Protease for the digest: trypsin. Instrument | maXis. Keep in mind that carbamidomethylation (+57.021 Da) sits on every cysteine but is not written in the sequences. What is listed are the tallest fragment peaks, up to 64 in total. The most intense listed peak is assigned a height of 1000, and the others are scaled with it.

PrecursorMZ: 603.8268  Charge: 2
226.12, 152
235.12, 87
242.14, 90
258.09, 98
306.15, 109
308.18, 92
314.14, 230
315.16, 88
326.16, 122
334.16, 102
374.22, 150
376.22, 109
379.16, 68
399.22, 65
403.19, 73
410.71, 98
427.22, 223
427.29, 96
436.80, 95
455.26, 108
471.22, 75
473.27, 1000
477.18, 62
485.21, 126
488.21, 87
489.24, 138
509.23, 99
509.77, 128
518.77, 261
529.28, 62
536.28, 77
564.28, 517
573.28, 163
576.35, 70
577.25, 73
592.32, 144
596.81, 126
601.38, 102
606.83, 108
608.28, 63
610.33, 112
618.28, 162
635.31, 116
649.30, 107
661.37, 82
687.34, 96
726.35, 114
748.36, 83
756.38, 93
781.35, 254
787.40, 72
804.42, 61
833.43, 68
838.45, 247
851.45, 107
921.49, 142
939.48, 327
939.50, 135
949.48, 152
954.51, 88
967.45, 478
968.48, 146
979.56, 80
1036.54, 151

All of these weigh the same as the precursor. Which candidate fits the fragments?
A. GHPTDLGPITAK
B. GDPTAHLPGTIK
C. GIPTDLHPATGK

C; GIPTDLHPATGK. Match counts for b and y ions: 0 for A, 0 for B and 7 for C.

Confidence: 0.99
Marked peaks: 473.27 y5, 564.28 int. PTDLH, 939.48 y9, 518.77 y10^2, 838.45 y8, 314.14 int. PTD, 427.22 int. IPTD, 1036.54 y10, 592.32 y6-H2O, 921.49 y9-H2O, 509.77 y10-H2O^2, 610.33 y6, 376.22 y4, 455.26 y5-H2O, 410.71 y8-H2O^2